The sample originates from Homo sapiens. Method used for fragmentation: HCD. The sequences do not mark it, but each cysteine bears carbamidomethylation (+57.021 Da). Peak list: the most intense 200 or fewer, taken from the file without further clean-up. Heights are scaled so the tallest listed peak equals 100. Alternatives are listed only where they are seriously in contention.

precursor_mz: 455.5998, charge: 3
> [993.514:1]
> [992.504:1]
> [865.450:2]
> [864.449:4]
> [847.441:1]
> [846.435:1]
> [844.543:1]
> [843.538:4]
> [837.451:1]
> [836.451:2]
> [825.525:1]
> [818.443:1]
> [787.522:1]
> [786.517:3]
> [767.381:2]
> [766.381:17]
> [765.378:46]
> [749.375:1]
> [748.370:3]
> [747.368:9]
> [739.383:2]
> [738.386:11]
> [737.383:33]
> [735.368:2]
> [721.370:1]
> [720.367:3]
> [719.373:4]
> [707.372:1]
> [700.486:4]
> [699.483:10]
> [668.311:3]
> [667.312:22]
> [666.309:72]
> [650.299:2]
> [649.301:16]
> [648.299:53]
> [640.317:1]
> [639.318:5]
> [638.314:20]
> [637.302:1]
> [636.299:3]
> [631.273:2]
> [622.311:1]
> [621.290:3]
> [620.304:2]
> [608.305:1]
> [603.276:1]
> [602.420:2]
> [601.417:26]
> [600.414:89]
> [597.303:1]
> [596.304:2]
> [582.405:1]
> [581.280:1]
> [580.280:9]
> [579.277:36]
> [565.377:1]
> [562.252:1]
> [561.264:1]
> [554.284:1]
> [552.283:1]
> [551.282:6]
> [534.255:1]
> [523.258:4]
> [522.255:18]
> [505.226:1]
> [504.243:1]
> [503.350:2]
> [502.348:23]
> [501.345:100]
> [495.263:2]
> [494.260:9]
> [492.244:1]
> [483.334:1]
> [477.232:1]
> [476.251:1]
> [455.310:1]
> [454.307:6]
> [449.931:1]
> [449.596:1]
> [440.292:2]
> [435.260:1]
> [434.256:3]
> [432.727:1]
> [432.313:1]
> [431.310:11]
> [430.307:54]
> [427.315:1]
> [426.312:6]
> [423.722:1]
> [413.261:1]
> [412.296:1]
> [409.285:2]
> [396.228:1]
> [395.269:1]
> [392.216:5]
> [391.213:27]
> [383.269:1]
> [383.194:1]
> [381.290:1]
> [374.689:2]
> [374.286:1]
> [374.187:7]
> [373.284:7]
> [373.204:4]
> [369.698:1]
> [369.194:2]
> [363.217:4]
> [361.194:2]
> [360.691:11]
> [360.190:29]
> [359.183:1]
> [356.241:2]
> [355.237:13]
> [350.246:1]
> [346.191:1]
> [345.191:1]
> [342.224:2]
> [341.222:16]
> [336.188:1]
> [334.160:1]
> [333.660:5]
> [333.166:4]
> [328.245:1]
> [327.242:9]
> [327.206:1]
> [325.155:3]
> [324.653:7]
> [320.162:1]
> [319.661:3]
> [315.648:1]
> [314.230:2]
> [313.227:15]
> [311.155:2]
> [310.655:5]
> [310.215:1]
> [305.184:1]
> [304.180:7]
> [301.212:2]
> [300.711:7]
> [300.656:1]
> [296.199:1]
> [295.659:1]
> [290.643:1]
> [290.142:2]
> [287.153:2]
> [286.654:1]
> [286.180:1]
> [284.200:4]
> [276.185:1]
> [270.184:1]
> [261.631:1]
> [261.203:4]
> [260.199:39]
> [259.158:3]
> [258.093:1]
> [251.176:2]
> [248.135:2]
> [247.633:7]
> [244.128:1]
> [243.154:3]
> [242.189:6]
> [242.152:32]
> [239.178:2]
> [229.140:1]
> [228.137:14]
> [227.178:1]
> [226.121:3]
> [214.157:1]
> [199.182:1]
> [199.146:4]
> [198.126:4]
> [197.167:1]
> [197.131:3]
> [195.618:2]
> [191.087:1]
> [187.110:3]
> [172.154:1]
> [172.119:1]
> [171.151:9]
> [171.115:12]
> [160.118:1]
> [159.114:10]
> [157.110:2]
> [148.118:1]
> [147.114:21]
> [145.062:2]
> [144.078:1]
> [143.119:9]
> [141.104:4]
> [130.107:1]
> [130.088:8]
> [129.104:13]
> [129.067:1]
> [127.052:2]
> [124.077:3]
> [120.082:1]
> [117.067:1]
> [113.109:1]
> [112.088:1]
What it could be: {"RFSMGSVVAGLLK": "99%"}
Modifications: none; Molecular formula: C61H105N17O16S; Precursor mass error: +9.5 ppm; Explained intensity: 85%; Backbone bonds with an ion: 11 of 12; Protein: Complex I assembly factor ACAD9, mitochondrial (ACAD9, Q9H845); Precursor neutral mass: 1363.778 Da; Order not fixed by the main ion series: R1-F2
Peak labels: y5 = 501.345, y6 = 600.414, b6 = 666.309, y4 = 430.307, b6-H2O = 648.299, b7 = 765.378, y2 = 260.199, b5 = 579.277, a7 = 737.383, int. AGL = 242.152, b3 = 391.213, y6 M+1 = 601.417, y5 M+1 = 502.348, b6 M+1 = 667.312, y1 = 147.114, a6 = 638.314, b4 = 522.255, b7 M+1 = 766.381, b6-H2O M+1 = 649.301, int. VAGL = 341.222, int. VAG = 228.137, int. AGLL = 355.237, y1-H2O = 129.104, int. VA = 171.115, a7 M+1 = 738.386, y4 M+1 = 431.310, int. SV-CO = 159.114, y7 = 699.483, int. VA-CO = 143.119, b5 M+1 = 580.280, a4 = 494.260, int. VV-CO = 171.151, b7-H2O = 747.368, y1-NH3 = 130.088, y6^2 = 300.711, b6-H2O^2 = 324.653, y3 = 373.284, b3-NH3 = 374.187, b2 = 304.180, y2-H2O = 242.189, a5 = 551.282, a6 M+1 = 639.318, b3 M+1 = 392.216, b6^2 = 333.660, b8 = 864.449, y2 M+1 = 261.203, b3-H2O = 373.204, b4 M+1 = 523.258, int. VV = 199.146, int. GLL = 284.200, y7 M+1 = 700.486, a3 = 363.217, y9 = 843.538, int. SV = 187.110, b7-H2O M+1 = 748.370, b6 M+2 = 668.311, int. AGL M+1 = 243.154, y8 = 786.517, b6-H2O^2 M+1 = 325.155, b6-H2O M+2 = 650.299, b7 M+2 = 767.381, int. VAGL M+1 = 342.224, y6^2 M+1 = 301.212, y6 M+2 = 602.420, a8 = 836.451, int. AGLL M+1 = 356.241, a4 M+1 = 495.263, int. GS-H2O = 127.052, b2-NH3 = 287.153, b5^2 = 290.142, b8 M+1 = 865.450, y5^2 = 251.176, y5 M+2 = 503.350, a7 M+2 = 739.383, int. GS = 145.062, a5 M+1 = 552.283, int. LL-CO = 199.182, y9 M+1 = 844.543, b6^2 M+1 = 334.160, b7^2 = 383.194, y4-H2O = 412.296, b5 M+2 = 581.280, b10 = 992.504, b8-H2O = 846.435, int. VAG M+1 = 229.140, b4^2 = 261.631, y7^2 = 350.246, b2-NH3^2 = 144.078, b5-NH3 = 562.252, y3 M+1 = 374.286, int. VVA = 270.184, F immonium = 120.082, a2 = 276.185, y8 M+1 = 787.522, int. VVAG = 327.206, int. LL = 227.178, y1 M+1 = 148.118, b2 M+1 = 305.184, a8 M+1 = 837.451, R-NH3 immonium = 112.088, b8^2 = 432.727, b4-H2O = 504.243, b5-H2O = 561.264, int. AG = 129.067, int. GS-CO = 117.067, int. VA M+1 = 172.119, y4 M+2 = 432.313, a6 M+2 = 640.317, int. VV-CO M+1 = 172.154, b4-NH3 = 505.226, int. SVV = 286.180, y1-H2O M+1 = 130.107, parent-H2O^3 M+1 = 449.931, b10 M+1 = 993.514, b5^2 M+1 = 290.643, y9-H2O = 825.525, b8-H2O^2 = 423.722, parent-H2O^3 = 449.596, int. SV-CO M+1 = 160.118, b7-H2O M+2 = 749.375, b8-H2O M+1 = 847.441